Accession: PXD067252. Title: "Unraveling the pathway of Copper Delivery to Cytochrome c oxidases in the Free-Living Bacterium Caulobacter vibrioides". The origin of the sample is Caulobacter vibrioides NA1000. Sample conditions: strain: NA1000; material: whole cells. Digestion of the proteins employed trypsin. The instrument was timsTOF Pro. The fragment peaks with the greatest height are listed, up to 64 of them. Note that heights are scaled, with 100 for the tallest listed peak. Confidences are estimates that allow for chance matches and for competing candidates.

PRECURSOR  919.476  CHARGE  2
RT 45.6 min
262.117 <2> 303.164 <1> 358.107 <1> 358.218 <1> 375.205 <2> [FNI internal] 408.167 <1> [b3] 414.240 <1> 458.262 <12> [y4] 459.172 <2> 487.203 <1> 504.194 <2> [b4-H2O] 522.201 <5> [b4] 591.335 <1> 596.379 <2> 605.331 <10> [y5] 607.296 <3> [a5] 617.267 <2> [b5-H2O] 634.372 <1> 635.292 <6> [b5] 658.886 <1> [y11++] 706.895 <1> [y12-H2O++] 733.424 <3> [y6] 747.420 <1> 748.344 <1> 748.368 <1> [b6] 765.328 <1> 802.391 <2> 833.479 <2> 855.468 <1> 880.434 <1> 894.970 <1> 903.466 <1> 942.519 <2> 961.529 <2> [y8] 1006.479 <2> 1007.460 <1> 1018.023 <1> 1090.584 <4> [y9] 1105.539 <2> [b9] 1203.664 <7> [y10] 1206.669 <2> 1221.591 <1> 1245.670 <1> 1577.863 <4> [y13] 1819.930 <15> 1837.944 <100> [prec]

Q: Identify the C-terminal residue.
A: Residue: lysine (K).

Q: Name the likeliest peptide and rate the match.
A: EMFNILEEVKFPVDK (99%)